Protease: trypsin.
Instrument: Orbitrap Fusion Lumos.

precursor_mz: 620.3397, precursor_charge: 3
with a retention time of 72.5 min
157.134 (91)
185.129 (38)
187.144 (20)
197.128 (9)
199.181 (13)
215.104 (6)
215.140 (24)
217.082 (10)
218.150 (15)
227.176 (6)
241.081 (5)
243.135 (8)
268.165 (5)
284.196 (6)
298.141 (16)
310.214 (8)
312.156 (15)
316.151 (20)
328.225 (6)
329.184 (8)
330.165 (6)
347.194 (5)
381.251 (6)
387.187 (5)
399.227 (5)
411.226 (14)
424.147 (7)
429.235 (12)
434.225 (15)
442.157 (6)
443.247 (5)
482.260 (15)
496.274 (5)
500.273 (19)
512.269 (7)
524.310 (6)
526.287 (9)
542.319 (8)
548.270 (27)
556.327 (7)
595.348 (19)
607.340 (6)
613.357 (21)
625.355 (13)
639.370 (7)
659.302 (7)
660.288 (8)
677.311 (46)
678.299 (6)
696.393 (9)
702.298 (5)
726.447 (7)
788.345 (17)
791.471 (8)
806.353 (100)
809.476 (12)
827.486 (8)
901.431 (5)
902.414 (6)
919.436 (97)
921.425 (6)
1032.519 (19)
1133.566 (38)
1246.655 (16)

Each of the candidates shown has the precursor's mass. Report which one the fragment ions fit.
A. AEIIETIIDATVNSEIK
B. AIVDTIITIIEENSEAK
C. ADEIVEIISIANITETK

Option B, AIVDTIITIIEENSEAK. Matched b and y ions by option: 0 for A, 17 for B and 0 for C.

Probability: 0.99
Interpreted peaks:
| m/z | ion |
|---|---|
| 806.353 | y7 |
| 919.436 | y8 |
| 157.134 | a2 |
| 677.311 | y6 |
| 1133.566 | y10 |
| 185.129 | b2 |
| 548.270 | y5 |
| 215.140 | int(TI) |
| 613.357 | b6 |
| 316.151 | int(VDT) |
| 187.144 | int(TI-28) |
| 595.348 | b6-18 |
| 500.273 | b5 |
| 1032.519 | y9 |
| 788.345 | y7-18 |
| 298.141 | int(VDT-18) |
| 1246.655 | y11 |
| 434.225 | y4 |
| 482.260 | b5-18 |
| 218.150 | y2 |
| 199.181 | int(II-28) |
| 429.235 | int(IVDT) |
| 809.476 | b8-18 |
| 217.082 | int(DT) |
| 197.128 | int(TI-18) |
| 243.135 | int(IE) |
| 310.214 | int(TII-18) |
| 827.486 | b8 |
| 329.184 | y3-18 |
| 660.288 | y6-17 |
| 659.302 | y6-18 |
| 726.447 | b7 |
| 328.225 | int(TII) |
| 284.196 | b3 |
| 330.165 | y3-17 |
| 902.414 | y8-17 |
| 215.104 | int(VD) |
| 227.176 | int(II) |
| 399.227 | b4 |
| 901.431 | y8-18 |
| 347.194 | y3 |